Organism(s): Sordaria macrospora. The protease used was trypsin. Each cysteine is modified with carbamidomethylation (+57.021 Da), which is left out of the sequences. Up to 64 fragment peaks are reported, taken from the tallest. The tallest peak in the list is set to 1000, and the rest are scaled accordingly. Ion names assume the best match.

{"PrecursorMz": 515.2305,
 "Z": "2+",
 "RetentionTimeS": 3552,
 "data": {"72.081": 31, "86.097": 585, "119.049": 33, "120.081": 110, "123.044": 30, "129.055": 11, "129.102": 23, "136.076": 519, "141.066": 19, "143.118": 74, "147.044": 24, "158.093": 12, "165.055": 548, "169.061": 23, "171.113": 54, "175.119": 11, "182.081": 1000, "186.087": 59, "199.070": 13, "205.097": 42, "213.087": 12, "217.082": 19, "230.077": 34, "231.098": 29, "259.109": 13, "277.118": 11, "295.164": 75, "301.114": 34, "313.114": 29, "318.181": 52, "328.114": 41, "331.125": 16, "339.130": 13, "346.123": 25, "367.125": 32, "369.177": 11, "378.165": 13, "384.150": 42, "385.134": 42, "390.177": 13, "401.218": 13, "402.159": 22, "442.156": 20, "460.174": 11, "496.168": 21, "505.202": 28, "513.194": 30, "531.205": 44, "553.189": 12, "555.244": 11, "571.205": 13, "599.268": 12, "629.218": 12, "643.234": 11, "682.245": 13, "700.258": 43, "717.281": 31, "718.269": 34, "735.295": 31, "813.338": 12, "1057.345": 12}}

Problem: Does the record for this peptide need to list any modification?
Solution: Negative.

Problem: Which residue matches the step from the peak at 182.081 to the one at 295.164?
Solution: A residue mass of 113.084, that of leucine or isoleucine (L/I), matches the observed gap of 113.083.

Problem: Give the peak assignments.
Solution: y1 +Y 182.081, y2 +L 295.164, b2 +AN 186.087, b3 +D 301.114, b4 +T 402.159, b5 +E 531.205, b7 +FG 735.295, b2-NH3 169.061, b4-H2O 384.150, b4-NH3 385.134, b5-H2O 513.194, b7-H2O 717.281, b7-NH3 718.269, a2 158.093, internal GL-CO 143.118, internal GL 171.113, internal DT-H2O 199.070, internal FG 205.097, internal TE-H2O 213.087, internal DT 217.082, internal ND 230.077, internal TE 231.098, internal EF-H2O 259.109, internal EF 277.118, internal NDT-H2O 313.114, internal FGL 318.181, internal DTE-H2O 328.114, internal NDT 331.125, internal DTE 346.123, internal TEF 378.165, imm. L/I 86.097, imm. F 120.081, imm. Y 136.076

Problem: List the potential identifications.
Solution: ANDTEFGLY [secure, 99%]

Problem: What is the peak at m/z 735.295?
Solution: Assignment for m/z 735.295: b7, i.e. the first 7 residues (ANDTEFG), charge 1+.

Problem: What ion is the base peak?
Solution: mz=182.081; ion=y1; description=the last residue (Y), charge 1+

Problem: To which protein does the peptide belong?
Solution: aldehyde dehydrogenase (NAD(+)) (SMACR_03900, A0A8S8ZNS5), residues 410 to 418.